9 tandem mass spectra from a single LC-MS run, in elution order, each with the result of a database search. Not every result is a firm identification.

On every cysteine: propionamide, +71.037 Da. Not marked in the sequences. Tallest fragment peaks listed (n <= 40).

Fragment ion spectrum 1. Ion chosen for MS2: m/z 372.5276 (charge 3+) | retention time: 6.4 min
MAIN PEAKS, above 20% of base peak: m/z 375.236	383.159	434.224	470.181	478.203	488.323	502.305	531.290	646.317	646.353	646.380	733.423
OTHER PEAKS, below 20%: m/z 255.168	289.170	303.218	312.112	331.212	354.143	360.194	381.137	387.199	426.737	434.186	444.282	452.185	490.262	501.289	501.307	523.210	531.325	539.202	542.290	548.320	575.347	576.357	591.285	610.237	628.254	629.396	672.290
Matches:
1) ACHSASLTVR (99%)
Molecular formula: C45H78N16O15S | Calculated mass: 1114.5553 Da | Precursor mass error: +5.0 ppm | Cleavages seen: 5 of 9 | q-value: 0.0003 | Peptide ends: one end was not made by the enzyme | Order not shown by the fragments: A1-H3, T8-R10
Peaks accounted for: y3 (375.236), y8-H2O²⁺ (426.737), b4 (470.181), y4 (488.323), b5-H2O (523.210), y5 (575.347), b6-H2O (610.237), b6 (628.254), y6 (646.380), y7 (733.423)

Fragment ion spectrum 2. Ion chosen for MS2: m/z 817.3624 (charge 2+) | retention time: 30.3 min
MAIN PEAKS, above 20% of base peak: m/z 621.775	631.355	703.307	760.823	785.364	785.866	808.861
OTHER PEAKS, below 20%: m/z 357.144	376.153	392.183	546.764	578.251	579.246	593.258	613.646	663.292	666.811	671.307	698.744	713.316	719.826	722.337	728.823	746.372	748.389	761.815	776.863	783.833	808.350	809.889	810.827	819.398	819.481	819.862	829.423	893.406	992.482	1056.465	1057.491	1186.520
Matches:
1) IDYGEYM(ox)DKN(deam)NVR (65%)
2) IDYGEYM(ox)DKNN(deam)VR (30%)
Same sequence; the site is what is uncertain.
Peaks accounted for under the best match: b3 (392.183), b5 (578.251), y9²⁺ (593.258), y10²⁺ (621.775), y5 (631.355), y11-CH4SO²⁺ (671.307), y11²⁺ (703.307), y12-CH4SO²⁺ (728.823), y6 (746.372), y12²⁺ (760.823), p-CH4SO²⁺ (785.364), p-CH4SO²⁺+i (785.866), p-H2O²⁺ (808.350), p-NH3²⁺ (808.861), y7-CH4SO (829.423), y7 (893.406), y8-CH4SO (992.482), y8 (1056.465)

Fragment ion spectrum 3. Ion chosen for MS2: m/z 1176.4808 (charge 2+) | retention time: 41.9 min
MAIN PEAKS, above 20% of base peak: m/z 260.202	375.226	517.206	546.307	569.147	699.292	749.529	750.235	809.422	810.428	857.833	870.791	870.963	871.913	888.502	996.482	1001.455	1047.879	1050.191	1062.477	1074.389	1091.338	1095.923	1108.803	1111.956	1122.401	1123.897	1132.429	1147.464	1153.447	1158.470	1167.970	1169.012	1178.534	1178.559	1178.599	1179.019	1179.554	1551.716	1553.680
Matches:
1) CSCSYDATTHFETTCNDIK (45%)
2) other (55%)
Peaks accounted for: y3 (375.226), b9 (1074.389), p-NH3²⁺ (1167.970), y13 (1551.716)

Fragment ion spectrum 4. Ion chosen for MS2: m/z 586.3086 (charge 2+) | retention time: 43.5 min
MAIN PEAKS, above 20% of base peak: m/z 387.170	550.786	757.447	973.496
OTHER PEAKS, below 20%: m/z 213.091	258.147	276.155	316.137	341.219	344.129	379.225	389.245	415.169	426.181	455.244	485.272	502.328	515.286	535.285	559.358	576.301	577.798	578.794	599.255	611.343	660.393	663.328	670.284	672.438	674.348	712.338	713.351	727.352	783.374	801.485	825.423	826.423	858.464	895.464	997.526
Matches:
1) AMT(-h2o)EPSALIEK (60%)
2) AMTE(-h2o)PSALIEK (30%)
Same sequence; the site is what is uncertain.
Peaks accounted for under the best match: y2-H2O (258.147), y2 (276.155), int(MT(-h2o)E) (344.129), y7²⁺ (379.225), a4 (387.170), y3 (389.245), b4 (415.169), y9²⁺ (485.272), y4 (502.328), y10²⁺ (550.786), p-NH3²⁺ (577.798), b6 (599.255), int(PSALIE) (611.343), y6 (660.393), b7 (670.284), y7 (757.447), b8 (783.374)

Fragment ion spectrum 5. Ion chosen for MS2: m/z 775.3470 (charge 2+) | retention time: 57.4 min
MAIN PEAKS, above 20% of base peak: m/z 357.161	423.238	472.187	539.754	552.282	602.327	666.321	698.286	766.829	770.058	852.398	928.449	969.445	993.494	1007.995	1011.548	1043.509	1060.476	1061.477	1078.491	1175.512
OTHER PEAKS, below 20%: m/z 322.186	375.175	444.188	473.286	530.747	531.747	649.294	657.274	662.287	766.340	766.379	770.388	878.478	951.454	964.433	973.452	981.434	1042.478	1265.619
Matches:
1) CSLN(-nh3)PEWNETFR (90%)
Molecular formula: C68H96N18O22S | Calculated mass: 1548.6667 Da | Precursor mass error: +8.2 ppm | Cleavages seen: 8 of 11 | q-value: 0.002 | Order not shown by the fragments: C1-L3, F11-R12
Peaks accounted for: y2 (322.186), b3-H2O (357.161), b3 (375.175), y3 (423.238), b4 (472.187), y8-H2O²⁺ (530.747), y8²⁺ (539.754), y4 (552.282), y5-NH3 (649.294), y5 (666.321), b6 (698.286), p-H2O²⁺ (766.340), p-NH3²⁺ (766.829), y6 (852.398), y7-NH3 (964.433), y7 (981.434), y8-H2O (1060.476), y8-NH3 (1061.477), y8 (1078.491), y9 (1175.512)

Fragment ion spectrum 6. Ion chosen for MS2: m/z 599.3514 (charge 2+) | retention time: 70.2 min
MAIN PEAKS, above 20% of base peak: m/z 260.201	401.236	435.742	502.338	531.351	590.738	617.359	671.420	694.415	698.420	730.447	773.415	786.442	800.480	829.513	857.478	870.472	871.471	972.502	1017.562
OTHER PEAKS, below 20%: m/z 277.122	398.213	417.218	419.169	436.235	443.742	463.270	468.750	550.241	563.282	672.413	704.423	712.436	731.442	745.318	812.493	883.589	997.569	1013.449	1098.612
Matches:
1) VTGE(-h2o)VLDILTR (80%)
2) VT(-h2o)GEVLDILTR (5%)
Same sequence; the site is what is uncertain.
Peaks accounted for under the best match: y4 (502.338), y5 (617.359), y6-H2O (712.436), y6 (730.447), y7-NH3 (812.493), y7 (829.513), y9 (997.569), y10 (1098.612)

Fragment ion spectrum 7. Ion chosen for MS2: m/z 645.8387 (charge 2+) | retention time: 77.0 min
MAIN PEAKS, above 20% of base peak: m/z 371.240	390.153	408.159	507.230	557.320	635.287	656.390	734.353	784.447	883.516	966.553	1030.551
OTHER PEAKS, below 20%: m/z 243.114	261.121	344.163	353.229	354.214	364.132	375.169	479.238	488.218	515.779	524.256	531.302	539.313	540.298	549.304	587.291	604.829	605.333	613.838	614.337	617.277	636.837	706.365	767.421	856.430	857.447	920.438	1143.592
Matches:
1) (fo)-FTMVQVWPVR (60%)
2) FT(fo)MVQVWPVR (25%)
3) other (15%)
Same sequence; the site is what is uncertain.
Peaks accounted for under the best match: y3-H2O (353.229), y3-NH3 (354.214), y3 (371.240), b3-H2O (390.153), b3 (408.159), b4 (507.230), y4-H2O (539.313), y4-NH3 (540.298), y9-H2O²⁺ (549.304), y4 (557.320), b5-H2O (617.277), b5 (635.287), p-H2O²⁺ (636.837), y5 (656.390), a6 (706.365), b6 (734.353), y6-NH3 (767.421), y6 (784.447), y7 (883.516), b7 (920.438)

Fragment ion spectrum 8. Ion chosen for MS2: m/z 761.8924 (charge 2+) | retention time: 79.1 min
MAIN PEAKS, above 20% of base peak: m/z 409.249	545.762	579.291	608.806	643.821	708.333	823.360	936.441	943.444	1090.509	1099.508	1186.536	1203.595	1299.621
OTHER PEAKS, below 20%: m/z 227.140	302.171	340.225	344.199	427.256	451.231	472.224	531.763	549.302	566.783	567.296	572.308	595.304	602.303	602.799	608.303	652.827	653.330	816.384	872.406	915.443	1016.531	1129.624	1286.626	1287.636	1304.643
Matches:
1) APFAAHGYGAFLTLS (80%)
2) other (20%)
Peaks accounted for: y3-H2O (302.171), b10²⁺ (472.224), b11²⁺ (545.762), b6 (595.304), b12²⁺ (602.303), b12²⁺+i (602.799), b13-H2O²⁺ (643.821), b13²⁺ (652.827), b13²⁺+i (653.330), b9 (872.406), a10 (915.443), b10 (943.444), b11 (1090.509), b12 (1203.595), b13-H2O (1286.626), b13-H2O+i (1287.636), b13 (1304.643)

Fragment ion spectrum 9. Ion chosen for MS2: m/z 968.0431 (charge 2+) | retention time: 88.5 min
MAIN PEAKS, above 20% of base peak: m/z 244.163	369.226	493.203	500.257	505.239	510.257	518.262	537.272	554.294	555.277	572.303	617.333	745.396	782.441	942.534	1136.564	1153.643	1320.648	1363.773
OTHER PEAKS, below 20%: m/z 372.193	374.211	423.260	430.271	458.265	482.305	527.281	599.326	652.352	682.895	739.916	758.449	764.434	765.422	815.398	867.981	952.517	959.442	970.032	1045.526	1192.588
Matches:
1) SISGLNPLPNPSYLLPPR (90%)
Molecular formula: C89H143N23O25 | Calculated mass: 1934.0625 Da | Precursor mass error: +4.7 ppm | Cleavages seen: 8 of 17 | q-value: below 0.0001 | Peptide ends: one end was not made by the enzyme | Order not shown by the fragments: S1-I2, S3-L5, P7-L8, P9-N10, P11-S12, Y13-L14, P16-R18
Peaks accounted for: y3 (369.226), b5 (458.265), y4 (482.305), b6-H2O (554.294), b6-NH3 (555.277), b6 (572.303), y6 (758.449), b8-H2O (764.434), b8-NH3 (765.422), b8 (782.441), y16²⁺ (867.981), y8 (942.534), y10 (1153.643), y12 (1363.773)

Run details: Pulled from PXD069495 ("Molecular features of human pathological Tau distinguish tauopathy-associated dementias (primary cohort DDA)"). organism=Homo sapiens. The sample: material: cerebral cortex; clinical group: chronic traumatic encephalopathy; extract: sarkosyl-insoluble fraction. The protease here was trypsin. Tandem mass spectra were obtained on timsTOF Pro.